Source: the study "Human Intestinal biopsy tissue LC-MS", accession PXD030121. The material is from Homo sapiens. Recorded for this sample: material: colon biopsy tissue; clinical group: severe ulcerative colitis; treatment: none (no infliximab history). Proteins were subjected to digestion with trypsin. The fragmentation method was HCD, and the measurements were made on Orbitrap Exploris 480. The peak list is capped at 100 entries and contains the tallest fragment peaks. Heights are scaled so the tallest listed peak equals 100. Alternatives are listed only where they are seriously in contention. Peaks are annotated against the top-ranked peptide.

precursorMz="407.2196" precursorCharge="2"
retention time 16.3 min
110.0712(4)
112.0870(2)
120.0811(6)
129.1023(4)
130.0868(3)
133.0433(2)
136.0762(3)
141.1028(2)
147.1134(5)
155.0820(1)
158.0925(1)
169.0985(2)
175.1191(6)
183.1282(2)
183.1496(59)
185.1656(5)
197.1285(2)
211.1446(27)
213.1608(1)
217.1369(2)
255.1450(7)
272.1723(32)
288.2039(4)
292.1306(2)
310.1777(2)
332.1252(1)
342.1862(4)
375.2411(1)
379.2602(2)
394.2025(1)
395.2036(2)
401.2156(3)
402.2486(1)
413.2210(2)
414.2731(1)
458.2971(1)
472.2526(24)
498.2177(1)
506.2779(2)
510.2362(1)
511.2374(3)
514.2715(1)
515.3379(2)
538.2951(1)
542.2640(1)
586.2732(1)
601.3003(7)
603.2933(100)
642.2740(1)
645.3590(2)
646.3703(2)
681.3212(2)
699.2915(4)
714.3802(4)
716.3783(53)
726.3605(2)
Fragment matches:
immonium R-NH3 112.0870
y1-NH3 158.0925
y1 175.1191
a2 183.1496
b2 211.1446
y2-NH3 255.1450
y2 272.1723
int. MAE 332.1252
b3 342.1862
y3 401.2156
b4 413.2210
y4 472.2526
a5 514.2715
b5 542.2640
y5 603.2933
y6 716.3783
ID: PLMAEPR (prob. 99%)
Formula: C35H60N10O10S; Share of listed intensity explained: 76%; Backbone bonds with an ion: 6 of 6; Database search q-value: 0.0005; Species: Homo sapiens; Precursor neutral mass: 812.425 Da; Order not fixed by the main ion series: none